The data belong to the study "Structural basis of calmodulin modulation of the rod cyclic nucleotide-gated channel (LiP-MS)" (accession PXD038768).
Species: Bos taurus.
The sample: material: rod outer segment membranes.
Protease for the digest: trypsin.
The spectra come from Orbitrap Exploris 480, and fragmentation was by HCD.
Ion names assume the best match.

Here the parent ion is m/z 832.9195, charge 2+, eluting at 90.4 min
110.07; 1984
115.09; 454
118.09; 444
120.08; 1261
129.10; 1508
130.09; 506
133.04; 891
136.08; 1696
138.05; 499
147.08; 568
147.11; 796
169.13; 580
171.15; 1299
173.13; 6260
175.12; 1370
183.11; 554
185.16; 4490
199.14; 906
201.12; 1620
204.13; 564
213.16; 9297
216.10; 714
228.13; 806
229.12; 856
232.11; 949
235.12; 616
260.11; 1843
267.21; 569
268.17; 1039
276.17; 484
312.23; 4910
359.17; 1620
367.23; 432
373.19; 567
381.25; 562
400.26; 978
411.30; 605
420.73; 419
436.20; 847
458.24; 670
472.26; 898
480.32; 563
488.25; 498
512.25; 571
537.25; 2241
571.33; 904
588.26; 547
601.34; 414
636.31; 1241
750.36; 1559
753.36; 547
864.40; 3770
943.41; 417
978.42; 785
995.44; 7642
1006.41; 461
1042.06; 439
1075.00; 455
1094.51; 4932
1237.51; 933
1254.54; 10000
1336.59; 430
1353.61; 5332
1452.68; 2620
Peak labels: 133.04 [immonium C(cam)], 171.15 [int VV-CO], 173.13 [int VT-CO], 175.12 [y1], 183.11 [int VT-H2O], 185.16 [a2], 199.14 [int VV], 201.12 [int VT], 213.16 [b2], 232.11 [int VC[Carbamidomethyl]-CO], 260.11 [int VC[Carbamidomethyl]], 276.17 [y2], 312.23 [b3], 359.17 [int VVC[Carbamidomethyl]], 411.30 [b4], 436.20 [y3], 458.24 [int VVVC[Carbamidomethyl]], 537.25 [y4], 571.33 [b5], 636.31 [y5], 750.36 [y6], 864.40 [y7], 978.42 [y8-NH3], 995.44 [y8], 1094.51 [y9], 1237.51 [y10-NH3], 1254.54 [y10], 1336.59 [y11-NH3], 1353.61 [y11], 1452.68 [y12]
Top candidate: LVVVC[Carbamidomethyl]VMNNVTC[Carbamidomethyl]TR
Estimated confidence: 99%
Mods: carbamidomethylation on C5 and carbamidomethylation on C12 | Molecular formula: C68H121N21O21S3 | Theoretical neutral mass: 1663.8208 Da | Matched intensity: 77% | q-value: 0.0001 | Organism: Bos taurus